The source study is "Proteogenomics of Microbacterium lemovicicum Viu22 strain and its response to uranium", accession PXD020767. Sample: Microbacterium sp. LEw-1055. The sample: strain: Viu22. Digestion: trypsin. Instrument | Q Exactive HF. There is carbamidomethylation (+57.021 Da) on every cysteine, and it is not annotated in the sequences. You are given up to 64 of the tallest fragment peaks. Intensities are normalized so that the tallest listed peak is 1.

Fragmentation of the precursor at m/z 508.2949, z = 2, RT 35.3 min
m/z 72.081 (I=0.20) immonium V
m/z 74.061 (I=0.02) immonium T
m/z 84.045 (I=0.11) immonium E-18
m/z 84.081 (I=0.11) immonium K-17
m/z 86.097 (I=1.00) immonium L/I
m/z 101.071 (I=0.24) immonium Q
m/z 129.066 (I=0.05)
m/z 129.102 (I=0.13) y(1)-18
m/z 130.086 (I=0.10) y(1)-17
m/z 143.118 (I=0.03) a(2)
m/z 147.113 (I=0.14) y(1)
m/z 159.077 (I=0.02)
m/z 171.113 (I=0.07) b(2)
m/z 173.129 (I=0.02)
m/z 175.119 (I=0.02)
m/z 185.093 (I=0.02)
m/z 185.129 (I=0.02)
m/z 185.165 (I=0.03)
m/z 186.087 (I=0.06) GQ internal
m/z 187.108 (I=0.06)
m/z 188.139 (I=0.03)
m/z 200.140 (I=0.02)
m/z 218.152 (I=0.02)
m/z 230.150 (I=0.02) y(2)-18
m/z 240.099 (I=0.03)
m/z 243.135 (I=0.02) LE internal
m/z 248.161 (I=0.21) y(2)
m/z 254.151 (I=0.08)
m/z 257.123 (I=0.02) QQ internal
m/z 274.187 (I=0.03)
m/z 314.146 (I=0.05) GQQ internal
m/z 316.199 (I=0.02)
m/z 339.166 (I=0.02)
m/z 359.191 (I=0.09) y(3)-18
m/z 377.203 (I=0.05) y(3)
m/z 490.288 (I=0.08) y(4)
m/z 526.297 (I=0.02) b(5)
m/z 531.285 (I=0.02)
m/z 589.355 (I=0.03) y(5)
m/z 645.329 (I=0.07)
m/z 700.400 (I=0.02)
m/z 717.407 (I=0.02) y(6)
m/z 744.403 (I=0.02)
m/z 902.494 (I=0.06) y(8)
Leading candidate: LGQQVLETK
Confidence: high, 99%
PTMs: none
Molecular formula: C44H78N12O15
Mass error: +4.2 ppm
Bonds covered: 8 of 8
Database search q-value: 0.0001